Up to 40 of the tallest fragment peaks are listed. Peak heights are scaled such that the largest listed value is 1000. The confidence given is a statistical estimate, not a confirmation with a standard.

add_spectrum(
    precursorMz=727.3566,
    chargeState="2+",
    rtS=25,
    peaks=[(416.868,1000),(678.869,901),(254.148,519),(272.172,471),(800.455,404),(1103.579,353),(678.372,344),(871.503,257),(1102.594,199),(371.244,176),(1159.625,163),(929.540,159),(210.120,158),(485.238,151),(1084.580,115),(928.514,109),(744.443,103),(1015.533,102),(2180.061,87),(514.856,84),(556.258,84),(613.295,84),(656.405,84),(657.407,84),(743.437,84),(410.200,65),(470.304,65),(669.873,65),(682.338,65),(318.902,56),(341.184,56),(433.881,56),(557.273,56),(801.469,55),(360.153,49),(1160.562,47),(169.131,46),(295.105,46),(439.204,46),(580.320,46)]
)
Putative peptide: T[Phospho]LGSSGAGSSVVVPR [secure]
Intensity explained: 47%
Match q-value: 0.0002
Neutral mass: 1452.699 Da
Stretches of unproven order: T1-L2, S10-V11, P14-R15
Identified fragments:
* 254.15 = b3-H3PO4
* 272.17 = y2
* 295.11 = b2
* 341.18 = b4-H3PO4
* 371.24 = y3
* 470.30 = y4
* 485.24 = b6-H3PO4
* 613.30 = b8-H3PO4
* 656.41 = y6
* 678.37 = prec-H3PO4(2+)
* 743.44 = y7
* 800.46 = y8
* 871.50 = y9
* 928.51 = y10
* 1084.58 = b13-H3PO4
* 1102.59 = y12
* 1159.63 = y13

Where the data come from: Recorded for this sample: organism: Hordeum vulgare; material: seed embryo; extract: phosphopeptide enrichment (HAMMOC). The proteins underwent trypsin digestion. Measurements were performed with TripleTOF 5600 as the instrument.